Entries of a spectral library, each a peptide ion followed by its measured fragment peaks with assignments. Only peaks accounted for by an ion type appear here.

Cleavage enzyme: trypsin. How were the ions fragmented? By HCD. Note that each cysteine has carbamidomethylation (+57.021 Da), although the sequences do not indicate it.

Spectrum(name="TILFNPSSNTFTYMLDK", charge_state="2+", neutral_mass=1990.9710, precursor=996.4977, masses=[187.144, 215.140, 216.099, 233.164, 261.160, 262.143, 310.210, 328.225, 475.293, 506.264, 669.329, 702.335, 770.377, 917.449, 1018.496, 1019.503, 1219.578, 1385.648, 1386.642, 1403.654, 1517.690, 1664.744], heights=[790, 999, 63, 168, 226, 87, 73, 603, 107, 63, 113, 217, 210, 93, 95, 103, 120, 114, 139, 950, 273, 99], assignment=["a2+", "b2+", "internal NT", "internal LF-CO", "internal LF", "y2+", "b3-H2O+", "b3+", "b4+", "y4+", "y5+", "y12++", "y6+", "y7+", "y8+", "y8+ isotope", "y10+", "y12-H2O+", "y12-NH3+", "y12+", "y13+", "y14+"])
Posterior probability: 0.99